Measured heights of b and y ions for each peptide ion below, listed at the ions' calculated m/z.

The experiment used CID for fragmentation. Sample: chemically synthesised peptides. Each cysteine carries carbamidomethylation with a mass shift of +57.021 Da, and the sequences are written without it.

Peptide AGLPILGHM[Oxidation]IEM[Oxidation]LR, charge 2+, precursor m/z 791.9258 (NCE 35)
BEGIN PEAKS
- Masse 288.203 Int. 2 (y(2))
- Masse 339.203 Int. 2 (b(4))
- Masse 435.238 Int. 3 (y(3))
- Masse 452.287 Int. 4 (b(5))
- Masse 481.233 Int. 2 (y(7)^2)
- Masse 509.744 Int. 2 (y(8)^2)
- Masse 564.281 Int. 3 (y(4))
- Masse 565.371 Int. 6 (b(6))
- Masse 566.286 Int. 6 (y(9)^2)
- Masse 574.810 Int. 1 (b(11)^2)
- Masse 622.392 Int. 2 (b(7))
- Masse 648.328 Int. 4 (b(12)^2)
- Masse 671.354 Int. 37 (y(11)^2)
- Masse 677.365 Int. 8 (y(5))
- Masse 704.870 Int. 6 (b(13)^2)
- Masse 727.897 Int. 23 (y(12)^2)
- Masse 756.407 Int. 8 (y(13)^2)
- Masse 759.451 Int. 100 (b(8))
- Masse 824.400 Int. 2 (y(6))
- Masse 906.487 Int. 2 (b(9))
- Masse 961.459 Int. 5 (y(7))
- Masse 1018.481 Int. 15 (y(8))
- Masse 1019.571 Int. 5 (b(10))
- Masse 1131.565 Int. 6 (y(9))
- Masse 1148.613 Int. 2 (b(11))
- Masse 1295.649 Int. 1 (b(12))
- Masse 1341.702 Int. 2 (y(11))
- Masse 1408.733 Int. 4 (b(13))
END PEAKS

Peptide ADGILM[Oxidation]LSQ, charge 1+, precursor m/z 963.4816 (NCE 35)
BEGIN PEAKS
- Masse 347.193 Int. 2 (y(3))
- Masse 470.261 Int. 4 (b(5))
- Masse 494.228 Int. 21 (y(4))
- Masse 607.312 Int. 25 (y(5))
- Masse 617.296 Int. 43 (b(6))
- Masse 720.396 Int. 4 (y(6))
- Masse 730.380 Int. 100 (b(7))
- Masse 777.417 Int. 30 (y(7))
- Masse 817.412 Int. 96 (b(8))
- Masse 892.444 Int. 7 (y(8))
END PEAKS

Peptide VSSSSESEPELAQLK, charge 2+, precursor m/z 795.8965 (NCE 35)
BEGIN PEAKS
- Masse 260.197 Int. 7 (y(2))
- Masse 361.172 Int. 2 (b(4))
- Masse 388.255 Int. 17 (y(3))
- Masse 448.204 Int. 2 (b(5))
- Masse 459.293 Int. 40 (y(4))
- Masse 572.377 Int. 28 (y(5))
- Masse 577.246 Int. 11 (b(6))
- Masse 615.814 Int. 2 (y(11)^2)
- Masse 659.330 Int. 5 (y(12)^2)
- Masse 664.278 Int. 9 (b(7))
- Masse 701.419 Int. 6 (y(6))
- Masse 702.846 Int. 30 (y(13)^2)
- Masse 746.362 Int. 11 (y(14)^2)
- Masse 798.472 Int. 22 (y(7))
- Masse 890.374 Int. 1 (b(9))
- Masse 927.515 Int. 53 (y(8))
- Masse 1014.547 Int. 100 (y(9))
- Masse 1019.416 Int. 8 (b(10))
- Masse 1132.500 Int. 20 (b(11))
- Masse 1143.589 Int. 37 (y(10))
- Masse 1203.538 Int. 16 (b(12))
- Masse 1230.621 Int. 26 (y(11))
- Masse 1317.653 Int. 7 (y(12))
- Masse 1331.596 Int. 16 (b(13))
- Masse 1404.685 Int. 6 (y(13))
- Masse 1444.680 Int. 9 (b(14))
END PEAKS

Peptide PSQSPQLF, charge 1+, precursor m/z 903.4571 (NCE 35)
BEGIN PEAKS
- Masse 313.151 Int. 8 (b(3))
- Masse 400.183 Int. 14 (b(4))
- Masse 407.229 Int. 2 (y(3))
- Masse 497.235 Int. 4 (b(5))
- Masse 504.282 Int. 77 (y(4))
- Masse 591.314 Int. 21 (y(5))
- Masse 625.294 Int. 18 (b(6))
- Masse 719.372 Int. 6 (y(6))
- Masse 738.378 Int. 100 (b(7))
- Masse 806.404 Int. 4 (y(7))
END PEAKS

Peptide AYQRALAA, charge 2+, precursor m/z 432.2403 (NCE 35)
BEGIN PEAKS
- Masse 161.092 Int. 20 (y(2))
- Masse 235.108 Int. 9 (b(2))
- Masse 274.176 Int. 2 (y(3))
- Masse 315.190 Int. 4 (y(6)^2)
- Masse 345.213 Int. 3 (y(4))
- Masse 352.198 Int. 11 (b(6)^2)
- Masse 363.166 Int. 2 (b(3))
- Masse 387.716 Int. 100 (b(7)^2)
- Masse 396.722 Int. 8 (y(7)^2)
- Masse 501.314 Int. 6 (y(5))
- Masse 519.267 Int. 4 (b(4))
- Masse 590.305 Int. 7 (b(5))
- Masse 629.373 Int. 26 (y(6))
- Masse 703.389 Int. 51 (b(6))
- Masse 774.426 Int. 8 (b(7))
END PEAKS

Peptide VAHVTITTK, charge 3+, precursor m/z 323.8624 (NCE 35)
BEGIN PEAKS
- Masse 147.113 Int. 2 (y(1))
- Masse 171.113 Int. 1 (b(2))
- Masse 175.108 Int. 3 (y(3)^2)
- Masse 231.650 Int. 4 (y(4)^2)
- Masse 248.160 Int. 4 (y(2))
- Masse 254.648 Int. 9 (b(5)^2)
- Masse 282.174 Int. 2 (y(5)^2)
- Masse 308.172 Int. 6 (b(3))
- Masse 311.190 Int. 3 (b(6)^2)
- Masse 331.708 Int. 3 (y(6)^2)
- Masse 349.208 Int. 35 (y(3))
- Masse 361.713 Int. 2 (b(7)^2)
- Masse 400.237 Int. 6 (y(7)^2)
- Masse 407.240 Int. 5 (b(4))
- Masse 435.756 Int. 100 (y(8)^2)
- Masse 462.292 Int. 12 (y(4))
- Masse 508.288 Int. 10 (b(5))
- Masse 563.340 Int. 3 (y(5))
- Masse 621.372 Int. 1 (b(6))
- Masse 662.408 Int. 1 (y(6))
END PEAKS

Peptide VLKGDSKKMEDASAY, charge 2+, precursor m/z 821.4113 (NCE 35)
BEGIN PEAKS
- Masse 341.255 Int. 1 (b(3))
- Masse 398.276 Int. 2 (b(4))
- Masse 411.187 Int. 2 (y(4))
- Masse 513.303 Int. 10 (b(5))
- Masse 558.808 Int. 2 (b(10)^2)
- Masse 600.335 Int. 3 (b(6))
- Masse 616.321 Int. 13 (b(11)^2)
- Masse 622.777 Int. 1 (y(11)^2)
- Masse 651.840 Int. 21 (b(12)^2)
- Masse 655.257 Int. 2 (y(6))
- Masse 695.356 Int. 32 (b(13)^2)
- Masse 715.335 Int. 35 (y(13)^2)
- Masse 728.430 Int. 10 (b(7))
- Masse 730.874 Int. 100 (b(14)^2)
- Masse 771.877 Int. 10 (y(14)^2)
- Masse 786.297 Int. 2 (y(7))
- Masse 856.525 Int. 7 (b(8))
- Masse 914.392 Int. 10 (y(8))
- Masse 987.566 Int. 5 (b(9))
- Masse 1042.487 Int. 3 (y(9))
- Masse 1116.608 Int. 10 (b(10))
- Masse 1129.519 Int. 16 (y(10))
- Masse 1231.635 Int. 14 (b(11))
- Masse 1244.546 Int. 3 (y(11))
- Masse 1301.568 Int. 21 (y(12))
- Masse 1302.672 Int. 15 (b(12))
- Masse 1429.663 Int. 4 (y(13))
END PEAKS

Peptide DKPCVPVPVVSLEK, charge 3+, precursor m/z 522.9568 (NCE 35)
BEGIN PEAKS
- Masse 244.129 Int. 2 (b(2))
- Masse 300.644 Int. 3 (b(5)^2)
- Masse 341.182 Int. 1 (b(3))
- Masse 349.171 Int. 4 (b(6)^2)
- Masse 386.234 Int. 100 (y(7)^2)
- Masse 389.239 Int. 4 (y(3))
- Masse 398.705 Int. 39 (b(7)^2)
- Masse 447.231 Int. 3 (b(8)^2)
- Masse 476.271 Int. 3 (y(4))
- Masse 484.295 Int. 28 (y(9)^2)
- Masse 496.765 Int. 6 (b(9)^2)
- Masse 501.213 Int. 8 (b(4))
- Masse 546.299 Int. 2 (b(10)^2)
- Masse 575.340 Int. 6 (y(5))
- Masse 600.281 Int. 14 (b(5))
- Masse 662.371 Int. 26 (y(12)^2)
- Masse 674.408 Int. 4 (y(6))
- Masse 697.334 Int. 3 (b(6))
- Masse 710.879 Int. 1 (b(13)^2)
- Masse 771.461 Int. 57 (y(7))
- Masse 796.402 Int. 39 (b(7))
- Masse 870.529 Int. 1 (y(8))
- Masse 967.582 Int. 11 (y(9))
END PEAKS

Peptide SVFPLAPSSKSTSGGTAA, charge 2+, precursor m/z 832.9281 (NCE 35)
BEGIN PEAKS
- Masse 334.176 Int. 3 (b(3))
- Masse 376.183 Int. 1 (y(5))
- Masse 431.229 Int. 2 (b(4))
- Masse 463.215 Int. 2 (y(6))
- Masse 544.313 Int. 9 (b(5))
- Masse 561.275 Int. 3 (y(13)^2)
- Masse 615.350 Int. 44 (b(6))
- Masse 617.817 Int. 4 (y(14)^2)
- Masse 645.340 Int. 2 (b(13)^2)
- Masse 651.294 Int. 3 (y(8))
- Masse 666.344 Int. 56 (y(15)^2)
- Masse 673.851 Int. 3 (b(14)^2)
- Masse 702.362 Int. 3 (b(15)^2)
- Masse 712.403 Int. 3 (b(7))
- Masse 739.878 Int. 67 (y(16)^2)
- Masse 752.886 Int. 20 (b(16)^2)
- Masse 779.389 Int. 52 (y(9))
- Masse 788.404 Int. 51 (b(17)^2)
- Masse 789.412 Int. 17 (y(17)^2)
- Masse 799.435 Int. 4 (b(8))
- Masse 866.421 Int. 2 (y(10))
- Masse 886.467 Int. 2 (b(9))
- Masse 953.453 Int. 3 (y(11))
- Masse 1014.562 Int. 4 (b(10))
- Masse 1050.506 Int. 100 (y(12))
- Masse 1101.594 Int. 2 (b(11))
- Masse 1121.543 Int. 14 (y(13))
- Masse 1202.642 Int. 6 (b(12))
- Masse 1234.627 Int. 3 (y(14))
- Masse 1289.674 Int. 4 (b(13))
- Masse 1331.680 Int. 12 (y(15))
- Masse 1346.695 Int. 2 (b(14))
- Masse 1403.717 Int. 1 (b(15))
END PEAKS

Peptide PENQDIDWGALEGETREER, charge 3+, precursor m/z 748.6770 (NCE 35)
BEGIN PEAKS
- Masse 227.103 Int. 5 (b(2))
- Masse 304.162 Int. 3 (y(2))
- Masse 341.146 Int. 5 (b(3))
- Masse 345.680 Int. 3 (y(5)^2)
- Masse 438.712 Int. 6 (y(7)^2)
- Masse 469.204 Int. 5 (b(4))
- Masse 503.233 Int. 2 (y(8)^2)
- Masse 559.775 Int. 4 (y(9)^2)
- Masse 584.231 Int. 12 (b(5))
- Masse 595.294 Int. 2 (y(10)^2)
- Masse 623.805 Int. 15 (y(11)^2)
- Masse 690.353 Int. 3 (y(5))
- Masse 697.315 Int. 4 (b(6))
- Masse 716.844 Int. 76 (y(12)^2)
- Masse 774.358 Int. 38 (y(13)^2)
- Masse 812.342 Int. 10 (b(7))
- Masse 830.900 Int. 43 (y(14)^2)
- Masse 876.417 Int. 2 (y(7))
- Masse 888.413 Int. 44 (y(15)^2)
- Masse 952.443 Int. 15 (y(16)^2)
- Masse 970.935 Int. 4 (b(17)^2)
- Masse 998.421 Int. 1 (b(8))
- Masse 1009.464 Int. 100 (y(17)^2)
- Masse 1035.456 Int. 2 (b(18)^2)
- Masse 1073.985 Int. 22 (y(18)^2)
- Masse 1126.480 Int. 1 (b(10))
END PEAKS

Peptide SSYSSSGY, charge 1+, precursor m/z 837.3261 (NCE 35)
BEGIN PEAKS
- Masse 239.103 Int. 1 (y(2))
- Masse 326.135 Int. 10 (y(3))
- Masse 338.135 Int. 9 (b(3))
- Masse 413.167 Int. 36 (y(4))
- Masse 425.167 Int. 39 (b(4))
- Masse 500.199 Int. 72 (y(5))
- Masse 512.199 Int. 26 (b(5))
- Masse 599.231 Int. 52 (b(6))
- Masse 656.252 Int. 67 (b(7))
- Masse 663.262 Int. 100 (y(6))
- Masse 750.294 Int. 3 (y(7))
END PEAKS

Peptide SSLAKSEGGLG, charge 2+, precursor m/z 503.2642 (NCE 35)
BEGIN PEAKS
- Masse 175.071 Int. 4 (b(2))
- Masse 189.123 Int. 6 (y(2))
- Masse 246.145 Int. 2 (y(3))
- Masse 287.663 Int. 1 (b(6)^2)
- Masse 288.155 Int. 9 (b(3))
- Masse 303.166 Int. 6 (y(4))
- Masse 359.193 Int. 14 (b(4))
- Masse 380.695 Int. 3 (b(8)^2)
- Masse 409.206 Int. 8 (b(9)^2)
- Masse 416.232 Int. 46 (y(9)^2)
- Masse 432.209 Int. 5 (y(5))
- Masse 459.748 Int. 10 (y(10)^2)
- Masse 465.748 Int. 100 (b(10)^2)
- Masse 487.287 Int. 26 (b(5))
- Masse 519.241 Int. 9 (y(6))
- Masse 574.320 Int. 7 (b(6))
- Masse 647.336 Int. 37 (y(7))
- Masse 703.362 Int. 15 (b(7))
- Masse 718.373 Int. 46 (y(8))
- Masse 760.384 Int. 12 (b(8))
- Masse 817.405 Int. 27 (b(9))
- Masse 831.457 Int. 24 (y(9))
END PEAKS

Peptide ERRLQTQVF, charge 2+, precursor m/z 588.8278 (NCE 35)
BEGIN PEAKS
- Masse 265.155 Int. 3 (y(2))
- Masse 286.151 Int. 2 (b(2))
- Masse 392.725 Int. 5 (b(6)^2)
- Masse 442.252 Int. 8 (b(3))
- Masse 456.754 Int. 24 (b(7)^2)
- Masse 494.261 Int. 2 (y(4))
- Masse 506.288 Int. 34 (b(8)^2)
- Masse 524.307 Int. 100 (y(8)^2)
- Masse 891.505 Int. 5 (y(7))
END PEAKS

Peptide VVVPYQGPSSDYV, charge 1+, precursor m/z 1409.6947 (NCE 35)
BEGIN PEAKS
- Masse 667.293 Int. 3 (y(6))
- Masse 686.387 Int. 3 (b(6))
- Masse 724.315 Int. 7 (y(7))
- Masse 743.409 Int. 2 (b(7))
- Masse 852.373 Int. 5 (y(8))
- Masse 927.493 Int. 2 (b(9))
- Masse 1014.525 Int. 2 (b(10))
- Masse 1112.490 Int. 100 (y(10))
- Masse 1129.552 Int. 5 (b(11))
- Masse 1211.558 Int. 20 (y(11))
- Masse 1292.616 Int. 14 (b(12))
END PEAKS